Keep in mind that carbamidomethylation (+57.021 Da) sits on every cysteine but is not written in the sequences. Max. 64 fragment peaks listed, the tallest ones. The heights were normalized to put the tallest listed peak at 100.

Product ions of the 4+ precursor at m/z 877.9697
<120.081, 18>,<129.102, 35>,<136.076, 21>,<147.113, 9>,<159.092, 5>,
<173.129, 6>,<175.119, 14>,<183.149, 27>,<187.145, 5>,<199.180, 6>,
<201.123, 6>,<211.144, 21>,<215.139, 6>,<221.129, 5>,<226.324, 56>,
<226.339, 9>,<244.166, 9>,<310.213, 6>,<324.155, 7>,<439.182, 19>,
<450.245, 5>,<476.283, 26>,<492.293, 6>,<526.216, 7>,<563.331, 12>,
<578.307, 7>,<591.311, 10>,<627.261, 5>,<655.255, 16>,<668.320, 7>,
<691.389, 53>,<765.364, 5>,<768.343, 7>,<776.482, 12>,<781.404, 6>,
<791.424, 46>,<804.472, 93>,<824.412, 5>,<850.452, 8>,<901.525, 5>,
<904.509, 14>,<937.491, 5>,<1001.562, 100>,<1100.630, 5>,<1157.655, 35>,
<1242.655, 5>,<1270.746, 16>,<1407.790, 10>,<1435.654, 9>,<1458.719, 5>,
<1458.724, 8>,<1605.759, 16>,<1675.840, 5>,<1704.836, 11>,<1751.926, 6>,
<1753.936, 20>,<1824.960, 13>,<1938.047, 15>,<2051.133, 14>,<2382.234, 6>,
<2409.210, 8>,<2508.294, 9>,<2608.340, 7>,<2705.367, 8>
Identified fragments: 175.119: y1, 476.283: y4, 591.311: y5, 791.424: y7, 904.509: y8, 1001.562: y9, 1100.630: y10, 1157.655: y11, 1270.746: y12, 1407.790: y13, 1824.960: y17, 1938.047: y18, 2051.133: y19, 2382.234: y22, 2608.340: y24, 2705.367: y25, 492.293: b4, 563.331: b5, 691.389: b6, 804.472: b7, 901.525: b8, 1242.655: b11, 1458.724: b13, 2409.210: b22, 2508.294: b23, 199.180: a2, 776.482: a7, 173.129: int. VT-CO, 183.149: int. IP-CO, 187.145: int. IT-CO, 201.123: int. VT, 211.144: int. IP, 215.139: int. IT, 310.213: int. VPI, 324.155: int. PPE, 439.182: int. PPED, 450.245: int. IQHA, 526.216: int. PPEDS, 655.255: int. PPEDSE
Proposed sequence: LIQHAQIPPEDSEIITNMAHLGVPIVTDSTLR
Confidence in the match: 99%
Modifications: none
Theoretical neutral mass: 3507.8396 Da
Precursor error: +2.9 ppm
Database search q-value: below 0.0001
Protein's organism: Rattus norvegicus
Order not fixed by the main ion series: L1-H4, P9-E10, S12-E13, T16-A19, V26-T27, S29-L31

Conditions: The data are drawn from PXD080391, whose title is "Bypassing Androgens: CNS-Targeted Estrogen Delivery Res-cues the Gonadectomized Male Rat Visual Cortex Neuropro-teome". Derived from Rattus norvegicus. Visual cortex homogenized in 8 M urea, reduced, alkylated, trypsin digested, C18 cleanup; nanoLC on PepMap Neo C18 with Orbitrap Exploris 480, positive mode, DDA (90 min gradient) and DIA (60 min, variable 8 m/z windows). The sample: strain: Brown Norway; material: visual cortex; treatment: orchiectomy. Digestion of the proteins employed trypsin. Mass spectrometer: Orbitrap Exploris 480.